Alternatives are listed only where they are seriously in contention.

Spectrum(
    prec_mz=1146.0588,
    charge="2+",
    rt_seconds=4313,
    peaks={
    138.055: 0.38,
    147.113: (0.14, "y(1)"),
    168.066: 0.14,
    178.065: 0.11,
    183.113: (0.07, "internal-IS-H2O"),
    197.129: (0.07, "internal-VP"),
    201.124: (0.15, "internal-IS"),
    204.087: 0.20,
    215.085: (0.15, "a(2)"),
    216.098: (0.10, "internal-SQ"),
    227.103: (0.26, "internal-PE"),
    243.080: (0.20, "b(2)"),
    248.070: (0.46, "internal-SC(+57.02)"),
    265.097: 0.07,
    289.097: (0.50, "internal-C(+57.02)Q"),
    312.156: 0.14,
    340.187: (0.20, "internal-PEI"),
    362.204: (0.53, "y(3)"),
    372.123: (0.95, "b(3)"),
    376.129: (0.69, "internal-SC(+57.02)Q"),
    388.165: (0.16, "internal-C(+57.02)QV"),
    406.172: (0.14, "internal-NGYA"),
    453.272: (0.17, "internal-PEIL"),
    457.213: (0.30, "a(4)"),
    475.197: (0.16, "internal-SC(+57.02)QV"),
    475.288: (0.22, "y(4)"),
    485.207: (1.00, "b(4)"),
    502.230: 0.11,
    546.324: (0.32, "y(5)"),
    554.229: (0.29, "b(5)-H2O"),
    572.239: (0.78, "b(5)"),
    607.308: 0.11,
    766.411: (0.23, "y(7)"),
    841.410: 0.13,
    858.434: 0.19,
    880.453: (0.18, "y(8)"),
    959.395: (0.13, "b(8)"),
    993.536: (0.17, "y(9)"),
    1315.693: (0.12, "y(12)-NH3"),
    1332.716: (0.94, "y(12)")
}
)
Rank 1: C(+39.99)VEISC(+57.02)QVPEILNGYAISQK
P(correct): 75%
Other contenders: none
Precursor neutral mass: 2290.103 Da

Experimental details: Organism(s): Equus caballus. Conditions of this sample: material: synovial fluid; health: healthy; collection: post mortem, abattoir; extract: ProteoMiner low-abundance protein enrichment, on-bead tryptic digest. The digesting enzyme was trypsin. MS used: Q Exactive.